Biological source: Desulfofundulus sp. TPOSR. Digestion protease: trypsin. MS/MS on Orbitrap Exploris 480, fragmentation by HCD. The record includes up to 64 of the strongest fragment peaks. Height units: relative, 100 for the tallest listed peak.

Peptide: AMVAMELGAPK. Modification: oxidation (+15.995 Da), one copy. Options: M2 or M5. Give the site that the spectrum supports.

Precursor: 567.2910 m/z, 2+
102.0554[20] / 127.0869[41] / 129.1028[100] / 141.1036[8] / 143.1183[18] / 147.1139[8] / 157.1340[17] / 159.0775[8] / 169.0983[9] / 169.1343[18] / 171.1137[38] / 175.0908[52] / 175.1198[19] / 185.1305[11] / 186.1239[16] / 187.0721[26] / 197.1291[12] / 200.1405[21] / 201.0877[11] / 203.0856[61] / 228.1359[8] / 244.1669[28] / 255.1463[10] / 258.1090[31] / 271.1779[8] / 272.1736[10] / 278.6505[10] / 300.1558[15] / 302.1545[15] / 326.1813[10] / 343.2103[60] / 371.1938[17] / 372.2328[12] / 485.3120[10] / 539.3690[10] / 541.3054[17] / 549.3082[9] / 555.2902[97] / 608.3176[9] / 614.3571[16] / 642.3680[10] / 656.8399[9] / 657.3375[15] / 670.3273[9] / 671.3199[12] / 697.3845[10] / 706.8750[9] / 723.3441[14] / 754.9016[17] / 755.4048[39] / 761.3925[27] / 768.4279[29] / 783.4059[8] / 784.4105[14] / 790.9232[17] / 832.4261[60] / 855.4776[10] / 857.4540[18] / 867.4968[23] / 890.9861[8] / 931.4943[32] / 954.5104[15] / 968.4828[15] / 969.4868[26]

site: M5 | peptide: AMVAM[Oxidation]ELGAPK. Checked against b2 at 203.0856, y8 at 832.4261 and y9 at 931.4943: M5 fits, no fit for M2.

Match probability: 0.99
Identified fragments:
- 147.1139: y1 +K
- 244.1669: y2 +P
- 485.3120: y5 +LGA
- 614.3571: y6 +E
- 761.3925: y7 +M[Oxidation]
- 832.4261: y8 +A
- 931.4943: y9 +V
- 203.0856: b2 +AM
- 302.1545: b3 +V
- 129.1028: y1-H2O
- 768.4279: y8-CH4SO
- 867.4968: y9-CH4SO
- 175.0908: a2
- 300.1558: internal ELG
- 371.1938: internal ELGA
- 102.0554: imm. E